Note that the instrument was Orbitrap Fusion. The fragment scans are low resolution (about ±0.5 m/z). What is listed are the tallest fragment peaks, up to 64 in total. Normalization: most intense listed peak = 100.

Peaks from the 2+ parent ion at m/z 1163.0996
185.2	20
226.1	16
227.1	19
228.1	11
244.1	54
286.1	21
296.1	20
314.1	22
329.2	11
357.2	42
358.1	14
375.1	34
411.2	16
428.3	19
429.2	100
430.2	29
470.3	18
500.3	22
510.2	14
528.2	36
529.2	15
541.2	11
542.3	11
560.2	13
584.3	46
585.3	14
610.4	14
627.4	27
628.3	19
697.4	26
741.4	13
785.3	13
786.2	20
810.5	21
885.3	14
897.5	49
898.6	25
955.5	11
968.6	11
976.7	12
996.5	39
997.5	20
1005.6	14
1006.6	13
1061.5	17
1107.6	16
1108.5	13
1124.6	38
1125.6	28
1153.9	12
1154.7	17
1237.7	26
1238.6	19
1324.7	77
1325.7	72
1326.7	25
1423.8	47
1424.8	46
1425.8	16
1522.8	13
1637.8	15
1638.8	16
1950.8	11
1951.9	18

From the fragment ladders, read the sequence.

Since the precursor at m/z 1163.0996 has charge 2+, its neutral mass is 2324.185 Da.

y ladder, starting at 19.018 for water plus a proton, read from the C-terminus:
y 286.1: +267.1 = residues left unassigned
y 357.2: +71.1 = A
y 470.3: +113.1 = L/I
y 584.3: +114.0 = N
y 697.4: +113.1 = L/I
y 810.5: +113.1 = L/I
y 897.5: +87.0 = S
y 996.5: +99.0 = V
y 1124.6: +128.1 = K/Q
y 1237.7: +113.1 = L/I
y 1324.7: +87.0 = S
y 1423.8: +99.1 = V
y 1522.8: +99.0 = V
y 1637.8: +115.0 = D
Remaining mass between the last y ion and MH+: 687.4 = residues left unassigned

b fragments, read from the N-terminus, starting with one proton (1.007):
b2 244.1: +243.1 = possibly D + K/Q, or E + N, or G + W, or R + S (order not shown)
b3 375.1: +131.0 = M

Between the cleavages of b 375.1 and y 1637.8, by the precursor mass: 313.3 = residues left unassigned

These singly charged ions give only part of the sequence: (243.1 Da)M(313.3 Da)DVVSL(K/Q)VSLLNLA(267.1 Da). L = Leu or Ile.

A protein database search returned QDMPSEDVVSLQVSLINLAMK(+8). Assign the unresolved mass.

Gap 243.1 -> QD (243.086)
Gap 313.3 -> PSE (313.127)
Gap 267.1 -> MK(+8) (267.150)
The whole peptide comes to 2324.185 Da, against 2324.185 measured.

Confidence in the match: very strong, 99%
Explained peaks: 1324.7 is y12, 1325.7 is y12 isotope, 244.1 is b2, 897.5 is y8, 1423.8 is y13, 1424.8 is y13 isotope, 584.3 is y5, 357.2 is y3, 996.5 is y9, 1124.6 is y10, 375.1 is b3, 1125.6 is y10 isotope, 1237.7 is y11, 697.4 is y6, 898.6 is y8 isotope, 286.1 is y2, 810.5 is y7, 997.5 is y9 isotope, 786.2 is b7-NH3, 1238.6 is y11 isotope, 227.1 is b2-NH3, 1951.9 is b18-NH3, 470.3 is y4, 1107.6 is y10-NH3, 226.1 is b2-H2O, 1638.8 is y15 isotope, 1637.8 is y15, 610.4 is y11-H2O(2+), 885.3 is b8-NH3, 585.3 is y5 isotope, 785.3 is b7-H2O, 1522.8 is y14, 1108.5 is y10-NH3 isotope, 1153.9 is p-H2O(2+), 541.2 is b5-H2O